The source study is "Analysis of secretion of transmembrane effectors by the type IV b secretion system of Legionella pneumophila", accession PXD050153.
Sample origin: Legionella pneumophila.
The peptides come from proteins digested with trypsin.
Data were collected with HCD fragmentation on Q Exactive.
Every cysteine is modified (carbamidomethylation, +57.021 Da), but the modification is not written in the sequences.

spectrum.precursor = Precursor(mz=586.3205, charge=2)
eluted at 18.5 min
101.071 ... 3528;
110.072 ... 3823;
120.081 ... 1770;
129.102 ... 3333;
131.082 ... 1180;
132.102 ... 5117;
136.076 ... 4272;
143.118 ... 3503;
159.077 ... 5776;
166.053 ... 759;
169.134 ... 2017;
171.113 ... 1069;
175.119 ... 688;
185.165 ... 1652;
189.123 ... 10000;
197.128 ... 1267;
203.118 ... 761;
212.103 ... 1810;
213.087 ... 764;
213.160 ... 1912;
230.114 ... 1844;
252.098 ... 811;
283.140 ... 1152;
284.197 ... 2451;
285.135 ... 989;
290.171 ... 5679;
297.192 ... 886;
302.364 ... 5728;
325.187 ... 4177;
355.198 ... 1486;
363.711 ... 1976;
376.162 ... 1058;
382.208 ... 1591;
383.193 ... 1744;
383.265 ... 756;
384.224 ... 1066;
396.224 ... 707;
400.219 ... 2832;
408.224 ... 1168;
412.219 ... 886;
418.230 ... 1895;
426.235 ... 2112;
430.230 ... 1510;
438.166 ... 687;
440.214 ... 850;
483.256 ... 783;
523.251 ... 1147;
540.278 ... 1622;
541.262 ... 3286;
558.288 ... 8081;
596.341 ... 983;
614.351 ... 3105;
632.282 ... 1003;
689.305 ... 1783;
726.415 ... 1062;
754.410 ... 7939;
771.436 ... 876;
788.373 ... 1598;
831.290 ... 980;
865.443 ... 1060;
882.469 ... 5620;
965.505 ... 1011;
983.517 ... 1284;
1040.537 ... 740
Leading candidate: KSVDQPVQTGL
Confidence: 0.99
Mods: none
Formula: C50H86N14O18
Precursor error: +1.7 ppm
Intensity explained: 63%
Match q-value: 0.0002
Peptide ends: one end was not made by the enzyme
Matched peaks:
- 101.07: immonium Q
- 131.08: internal TG-CO
- 132.10: y1+
- 159.08: internal TG
- 169.13: internal PV-CO
- 171.11: y2-H2O+
- 189.12: y2+
- 197.13: internal PV
- 212.10: internal QT-H2O
- 230.11: internal QT
- 290.17: y3+
- 297.19: b3-H2O+
- 325.19: internal QPV
- 400.22: y4-H2O+
- 412.22: b4-H2O+
- 418.23: y4+
- 426.24: internal PVQT
- 430.23: b4+
- 440.21: internal VDQP
- 483.26: b9-H2O++
- 540.28: b5-H2O+
- 541.26: b5-NH3+
- 558.29: b5+
- 596.34: y6-H2O+
- 614.35: y6+
- 726.42: a7+
- 754.41: b7+
- 865.44: b8-NH3+
- 882.47: b8+
- 965.51: b9-H2O+
- 983.52: b9+
- 1040.54: b10+